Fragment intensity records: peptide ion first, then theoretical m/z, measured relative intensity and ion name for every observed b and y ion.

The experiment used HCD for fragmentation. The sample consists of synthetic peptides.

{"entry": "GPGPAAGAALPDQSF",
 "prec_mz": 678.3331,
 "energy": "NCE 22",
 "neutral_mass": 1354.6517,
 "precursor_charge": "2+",
 "mz": [166.086,212.103,253.118,309.156,380.193,381.177,451.230,496.204,508.251,579.289,593.257,650.326,706.341,763.410,777.378,848.415,860.462,905.436,975.489,976.473,1103.548,1190.580],
 "intensity": [12,1,32,1,7,5,9,1,2,8,100,18,15,95,3,1,2,3,6,4,17,3],
 "assignment": ["y1","b3","y2","b4","b5","y3","b6","y4","b7","b8","y5","b9","y6","b10","y7","y8","b11","y9","b12","y10","b13","b14"]}

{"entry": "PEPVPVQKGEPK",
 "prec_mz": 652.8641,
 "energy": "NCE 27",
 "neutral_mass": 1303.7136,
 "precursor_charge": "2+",
 "mz": [227.103,244.166,324.155,423.224,430.230,441.756,539.816,558.325,604.338,686.383,882.504,981.573,1061.563,1078.625],
 "intensity": [41,17,6,22,2,33,100,2,6,2,68,2,11,53],
 "assignment": ["b2","y2","b3","b4","y4","y8^2+","y10^2+","y5","y11^2+","y6","y8","y9","b10","y10"]}

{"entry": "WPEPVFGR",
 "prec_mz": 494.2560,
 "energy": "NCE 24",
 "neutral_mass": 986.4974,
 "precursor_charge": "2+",
 "mz": [175.119,232.140,239.642,284.139,288.169,352.690,379.209,401.216,413.182,478.277,575.330,609.303,704.373,756.372,801.425],
 "intensity": [1,5,1,11,9,2,7,59,18,3,100,1,27,1,70],
 "assignment": ["y1","y2","y4^2+","b2","y5^2+","y6^2+","y3","y7^2+","b3","y4","y5","b5","y6","b6","y7"]}